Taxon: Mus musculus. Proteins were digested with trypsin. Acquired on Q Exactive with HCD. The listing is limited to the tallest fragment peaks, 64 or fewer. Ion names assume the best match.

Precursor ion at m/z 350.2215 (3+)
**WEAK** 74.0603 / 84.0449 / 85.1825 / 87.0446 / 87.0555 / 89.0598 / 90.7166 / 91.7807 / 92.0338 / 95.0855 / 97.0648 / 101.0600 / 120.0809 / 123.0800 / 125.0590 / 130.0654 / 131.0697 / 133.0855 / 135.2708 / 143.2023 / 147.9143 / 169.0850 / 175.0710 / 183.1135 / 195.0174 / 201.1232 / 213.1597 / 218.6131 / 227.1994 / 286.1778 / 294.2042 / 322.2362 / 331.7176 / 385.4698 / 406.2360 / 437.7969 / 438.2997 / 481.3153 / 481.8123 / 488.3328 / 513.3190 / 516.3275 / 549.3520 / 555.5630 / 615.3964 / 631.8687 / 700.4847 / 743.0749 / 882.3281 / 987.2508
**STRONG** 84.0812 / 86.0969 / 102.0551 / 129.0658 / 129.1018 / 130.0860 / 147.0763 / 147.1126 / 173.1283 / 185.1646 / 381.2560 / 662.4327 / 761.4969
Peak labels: 147.1126 = y1 +K | 74.0603 = y1++ | 549.3520 = y4 +RFV | 662.4327 = y5 +L | 331.7176 = y5++ | 761.4969 = y6 +V | 381.2560 = y6++ | 437.7969 = y7++ +L | 481.3153 = y8++ +S | 175.0710 = b2 +SS | 129.1018 = y1-H2O | 130.0860 = y1-NH3 | 147.0763 = a2 | 173.1283 = internal-SL-CO | 183.1135 = internal-SL-H2O | 185.1646 = internal-LV-CO | 201.1232 = internal-SL | 213.1597 = internal-LV | 516.3275 = internal-VLRF | 84.0812 = imm. K-NH3 | 86.0969 = imm. L/I | 120.0809 = imm. F
Suggested sequence: SSLVLRFVK
Assignment confidence: secure, 99%
Modified residues: none; Molecular formula: C49H85N13O12; Calculated monoisotopic mass: 1047.6441 Da; Explained intensity: 63%; Cleavages seen: 6 of 8; Neutral mass: 1047.643 Da